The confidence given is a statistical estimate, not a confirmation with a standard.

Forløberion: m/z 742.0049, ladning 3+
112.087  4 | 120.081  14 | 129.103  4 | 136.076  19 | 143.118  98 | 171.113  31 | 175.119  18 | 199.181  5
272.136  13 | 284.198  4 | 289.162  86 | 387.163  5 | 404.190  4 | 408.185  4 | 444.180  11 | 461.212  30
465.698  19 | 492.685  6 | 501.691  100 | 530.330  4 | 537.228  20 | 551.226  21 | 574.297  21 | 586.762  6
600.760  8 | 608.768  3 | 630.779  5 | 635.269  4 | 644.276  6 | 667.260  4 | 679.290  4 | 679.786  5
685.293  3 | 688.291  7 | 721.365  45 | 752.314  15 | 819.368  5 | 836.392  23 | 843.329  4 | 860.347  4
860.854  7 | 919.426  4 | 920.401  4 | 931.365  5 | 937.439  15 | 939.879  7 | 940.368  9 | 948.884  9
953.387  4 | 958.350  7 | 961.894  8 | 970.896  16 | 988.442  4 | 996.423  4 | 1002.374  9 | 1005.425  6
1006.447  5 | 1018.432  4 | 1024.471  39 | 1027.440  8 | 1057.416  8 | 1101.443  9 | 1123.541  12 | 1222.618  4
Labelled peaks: y1 = 175.119 | y2 = 289.162 | y3 = 404.190 | y4 = 461.212 | y5 = 574.297 | y6 = 721.365 | y7 = 836.392 | y8 = 937.439 | y9 = 1024.471 | y10 = 1123.541 | y11 = 1222.618 | y15(2+) = 860.854 | y17(2+) = 970.896 | y18(2+) = 1027.440 | y18(3+) = 685.293 | b2 = 171.113 | b3 = 284.198 | b10 = 1101.443 | y2-NH3 = 272.136 | y3-NH3 = 387.163 | y7-NH3 = 819.368 | y8-H2O = 919.426 | y17-H2O(2+) = 961.894 | y18-H2O(2+) = 1018.432 | a2 = 143.118 | imm. R-NH3 = 112.087 | imm. F = 120.081 | imm. Y = 136.076
Top hit: GILGYTEDDVVSTDFIGDNR and a potassium ion in place of a proton (+37.956 Da), position not fixed by the fragments
Assignment confidence: possible
Alternative assignments: GILGYTEDDVVSTDFLGDNR + a potassium ion in place of a proton (+37.956 Da) (site open) [possible]
I/L variants: identical fragment masses.
Neutral mass: 2222.993 Da

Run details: The protease used was trypsin. Fragmentation by HCD.